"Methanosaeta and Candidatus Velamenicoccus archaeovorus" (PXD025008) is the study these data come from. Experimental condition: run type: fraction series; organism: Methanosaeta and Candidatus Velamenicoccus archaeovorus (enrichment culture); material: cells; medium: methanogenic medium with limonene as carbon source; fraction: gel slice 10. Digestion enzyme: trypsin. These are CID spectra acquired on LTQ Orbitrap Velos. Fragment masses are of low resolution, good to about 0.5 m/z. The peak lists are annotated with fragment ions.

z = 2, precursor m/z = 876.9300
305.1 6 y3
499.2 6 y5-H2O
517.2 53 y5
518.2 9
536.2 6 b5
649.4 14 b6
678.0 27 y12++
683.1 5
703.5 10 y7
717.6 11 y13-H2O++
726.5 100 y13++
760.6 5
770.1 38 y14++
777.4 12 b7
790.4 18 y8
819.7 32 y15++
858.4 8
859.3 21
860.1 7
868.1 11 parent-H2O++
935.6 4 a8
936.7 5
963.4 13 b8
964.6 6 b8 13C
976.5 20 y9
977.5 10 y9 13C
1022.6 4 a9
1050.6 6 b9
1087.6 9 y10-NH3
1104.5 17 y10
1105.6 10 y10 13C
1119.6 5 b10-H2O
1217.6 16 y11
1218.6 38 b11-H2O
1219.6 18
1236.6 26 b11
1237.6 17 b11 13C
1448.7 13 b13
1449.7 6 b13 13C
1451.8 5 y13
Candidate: DVSPHLQWSSVPDGTK (99%)
Mods: none
Chemical formula: C77H117N21O26
Calculated mass: 1751.8479 Da
Error: -1.4 ppm
Backbone bonds with an ion: 11 of 15
Precursor neutral mass: 1751.845 Da
Order taken from the database: S10-V11, P12-D13, G14-K16